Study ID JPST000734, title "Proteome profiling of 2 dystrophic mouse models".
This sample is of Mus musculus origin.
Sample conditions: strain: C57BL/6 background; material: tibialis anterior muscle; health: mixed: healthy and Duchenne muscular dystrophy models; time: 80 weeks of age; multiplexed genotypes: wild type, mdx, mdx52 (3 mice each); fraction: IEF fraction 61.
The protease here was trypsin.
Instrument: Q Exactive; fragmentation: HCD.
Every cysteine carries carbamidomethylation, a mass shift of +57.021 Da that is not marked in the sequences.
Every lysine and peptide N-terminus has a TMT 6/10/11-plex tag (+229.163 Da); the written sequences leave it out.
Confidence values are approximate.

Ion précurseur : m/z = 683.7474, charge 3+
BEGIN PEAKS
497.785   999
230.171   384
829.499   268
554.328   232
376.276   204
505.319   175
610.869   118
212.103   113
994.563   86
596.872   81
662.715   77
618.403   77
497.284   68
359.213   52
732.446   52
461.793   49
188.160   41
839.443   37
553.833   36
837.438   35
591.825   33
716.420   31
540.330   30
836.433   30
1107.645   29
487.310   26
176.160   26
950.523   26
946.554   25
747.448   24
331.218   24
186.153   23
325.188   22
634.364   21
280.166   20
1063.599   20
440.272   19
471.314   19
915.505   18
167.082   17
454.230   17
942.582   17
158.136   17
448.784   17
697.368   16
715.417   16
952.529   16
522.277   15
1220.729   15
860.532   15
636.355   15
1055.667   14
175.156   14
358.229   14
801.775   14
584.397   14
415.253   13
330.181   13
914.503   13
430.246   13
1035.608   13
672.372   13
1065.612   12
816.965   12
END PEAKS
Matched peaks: internal-PN at 212.103, whole tag at 230.171, internal-IPN at 325.188, a1 at 331.218, b1 at 359.213, y1 at 376.276, y5++ at 415.253, b3++ at 440.272, internal-PNIE at 454.230, y2-H2O at 487.310, b4++ at 497.785, y2 at 505.319, b2 at 522.277, b5++ at 554.328, b6++ at 610.869, y3 at 618.403, internal-YKD at 636.355, y4-NH3 at 715.417, b8++ at 716.420, y4 at 732.446, y5 at 829.499, y6 at 942.582, b4 at 994.563, y7 at 1055.667, b5 at 1107.645, b6 at 1220.729
Proposed sequence: EYKDIIPNIEK 0.99
Modifications: only the fixed ones | Molecular formula: C86[13C]12H160N17[15N]3O26 | Error: +3.8 ppm | Intensity explained: 76% | Bonds covered: 10 of 10 | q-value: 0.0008 | Source protein: Small ribosomal subunit protein uS15m (Mrps15, Q9DC71) | Protein positions: 75-85 | Species: Mus musculus | Neutral mass: 2048.220 Da | Stretches of unproven order: none